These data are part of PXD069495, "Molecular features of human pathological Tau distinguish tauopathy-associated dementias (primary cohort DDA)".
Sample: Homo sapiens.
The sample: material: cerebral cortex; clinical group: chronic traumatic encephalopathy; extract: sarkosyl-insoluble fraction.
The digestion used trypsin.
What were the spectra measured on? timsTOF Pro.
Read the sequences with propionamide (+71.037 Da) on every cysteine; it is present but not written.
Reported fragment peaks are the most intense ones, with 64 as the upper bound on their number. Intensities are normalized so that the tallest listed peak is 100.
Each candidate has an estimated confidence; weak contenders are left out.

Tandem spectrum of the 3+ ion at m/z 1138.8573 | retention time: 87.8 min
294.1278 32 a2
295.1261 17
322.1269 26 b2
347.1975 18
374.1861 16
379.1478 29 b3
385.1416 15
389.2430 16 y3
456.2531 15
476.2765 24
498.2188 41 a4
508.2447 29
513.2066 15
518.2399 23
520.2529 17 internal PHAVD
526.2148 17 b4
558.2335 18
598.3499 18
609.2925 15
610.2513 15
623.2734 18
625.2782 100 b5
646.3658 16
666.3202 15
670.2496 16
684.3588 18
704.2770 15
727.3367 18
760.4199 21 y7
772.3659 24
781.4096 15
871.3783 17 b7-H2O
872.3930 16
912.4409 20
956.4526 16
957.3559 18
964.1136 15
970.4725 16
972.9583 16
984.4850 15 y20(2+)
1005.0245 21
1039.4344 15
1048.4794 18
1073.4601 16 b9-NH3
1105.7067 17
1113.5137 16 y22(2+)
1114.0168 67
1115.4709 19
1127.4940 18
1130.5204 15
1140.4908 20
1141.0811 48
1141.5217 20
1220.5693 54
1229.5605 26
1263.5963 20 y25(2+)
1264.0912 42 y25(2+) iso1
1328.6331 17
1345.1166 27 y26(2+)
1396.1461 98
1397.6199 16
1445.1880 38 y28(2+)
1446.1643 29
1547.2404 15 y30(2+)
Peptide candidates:
  CFGFVTYSNVEEADAAMAASPHAVDGNTVELK, probable
PTMs: only the fixed ones
Species: Homo sapiens
Precursor neutral mass: 3413.550 Da
Stretches of unproven order: C1-F2, S8-V10, A13-D25, G26-V29, E30-K32